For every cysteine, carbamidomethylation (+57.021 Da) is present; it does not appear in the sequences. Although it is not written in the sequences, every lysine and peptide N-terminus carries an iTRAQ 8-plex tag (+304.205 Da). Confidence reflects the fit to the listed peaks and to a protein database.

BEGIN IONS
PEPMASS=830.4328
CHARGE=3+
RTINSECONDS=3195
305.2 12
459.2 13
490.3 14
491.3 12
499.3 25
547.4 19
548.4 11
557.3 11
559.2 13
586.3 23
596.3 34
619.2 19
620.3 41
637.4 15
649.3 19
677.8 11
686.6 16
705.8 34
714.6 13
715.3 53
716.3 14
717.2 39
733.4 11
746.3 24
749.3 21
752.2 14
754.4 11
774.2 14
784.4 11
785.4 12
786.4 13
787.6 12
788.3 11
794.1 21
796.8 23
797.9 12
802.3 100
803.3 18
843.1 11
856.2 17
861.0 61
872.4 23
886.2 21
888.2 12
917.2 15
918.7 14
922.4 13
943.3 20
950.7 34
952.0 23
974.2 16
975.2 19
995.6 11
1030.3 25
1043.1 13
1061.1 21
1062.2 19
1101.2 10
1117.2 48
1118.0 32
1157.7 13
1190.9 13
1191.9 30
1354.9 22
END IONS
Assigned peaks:
y4: 499.3
y5: 586.3
y6: 746.3
y7: 861.0
y8: 974.2
y12++: 686.6
b6: 917.2
b7: 1030.3
b8: 1117.2
b11++: 715.3
b14++: 872.4
b18++: 1101.2
b10-H2O++: 649.3
b11-H2O++: 705.8
b12-H2O++: 749.3
b8 isotope: 1118.0
Hits: {"LEPESGLSPTLSLDCSPNLR": "very high, 99%"}
Mods: only the fixed ones
Formula: C99[13C]7H177N28[15N]O37S
Precursor error: -0.8 ppm
Share of listed intensity explained: 33%
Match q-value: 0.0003
Measured neutral mass: 2488.277 Da
Residues whose order the peaks leave open: L1-G6, P9-L11, P17-N18, L19-R20

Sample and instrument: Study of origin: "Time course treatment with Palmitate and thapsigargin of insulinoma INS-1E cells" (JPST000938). Sample organism: Rattus rattus. Conditions of this sample: material: INS-1E insulinoma cells; strain: INS-1E. Peptides were produced with trypsin as the protease. MS instrument: LTQ Orbitrap Velos | fragmentation: CID. Fragment masses are of low resolution, good to about 0.5 m/z.